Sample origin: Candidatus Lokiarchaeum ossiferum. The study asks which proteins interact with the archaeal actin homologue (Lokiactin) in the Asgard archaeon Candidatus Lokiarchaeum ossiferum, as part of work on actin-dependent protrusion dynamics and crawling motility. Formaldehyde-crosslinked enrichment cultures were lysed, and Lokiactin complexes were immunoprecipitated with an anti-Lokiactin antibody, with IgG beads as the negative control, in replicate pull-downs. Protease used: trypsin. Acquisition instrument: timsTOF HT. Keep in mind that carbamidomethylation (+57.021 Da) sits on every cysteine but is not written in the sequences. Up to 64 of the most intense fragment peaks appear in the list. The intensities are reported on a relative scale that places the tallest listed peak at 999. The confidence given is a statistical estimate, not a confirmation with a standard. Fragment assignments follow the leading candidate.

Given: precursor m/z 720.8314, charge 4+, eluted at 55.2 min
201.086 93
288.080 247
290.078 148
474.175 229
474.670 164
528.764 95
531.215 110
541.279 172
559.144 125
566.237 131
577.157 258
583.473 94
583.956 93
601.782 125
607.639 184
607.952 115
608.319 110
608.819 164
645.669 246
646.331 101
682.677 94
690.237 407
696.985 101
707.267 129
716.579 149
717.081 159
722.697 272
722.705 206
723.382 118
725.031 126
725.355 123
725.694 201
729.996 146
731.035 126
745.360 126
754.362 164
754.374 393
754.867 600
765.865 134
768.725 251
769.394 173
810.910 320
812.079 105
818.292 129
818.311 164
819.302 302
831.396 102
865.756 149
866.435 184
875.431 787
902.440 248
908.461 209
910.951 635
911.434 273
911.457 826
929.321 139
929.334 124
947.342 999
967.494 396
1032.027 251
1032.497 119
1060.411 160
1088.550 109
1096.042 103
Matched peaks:
y7: 831.396
y10^2 +IRD: 608.319
y12^2 +YE: 754.374
y13^2 +I: 810.910
y14^2 +E: 875.431
y14^3: 583.956
y15^2 +A: 910.951
y15^3: 607.639
y16^2 +L: 967.494
y17^2 +E: 1032.027
y18^2 +Q: 1096.042
y18^3: 731.035
y19^3 +L: 768.725
b3 +N(+0.98)GD: 288.080
b5 +CE: 577.157
b6 +L: 690.237
b7 +Q: 818.292
b8 +E: 947.342
b9 +L: 1060.411
y12-18^2: 745.360
y14-18^2: 866.435
y15-17^2: 902.440
b5-18: 559.144
b8-18: 929.334
prec-17^4: 716.579
int(AE): 201.086
int(CE): 290.078
y10^2 M+1: 608.819
y15^2 M+1: 911.457
Peptide call: N(+0.98)GDCELQELAEIYEIRDHQFQGSK (0.90)
Modifications: deamidation on N1; Calculated mass: 2879.3032 Da; Error: -2.3 ppm; Cleavages seen: 11 of 23; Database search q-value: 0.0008; From protein: NAD(P)H-quinone oxidoreductase subunit I, chloroplastic (NEF87_001209, A0ABY6HR14); Position in protein: 106-129; Observed mass: 2879.296 Da; Order taken from the database: N1-D3, C4-E5, Y13-E14, I15-D17, H18-K24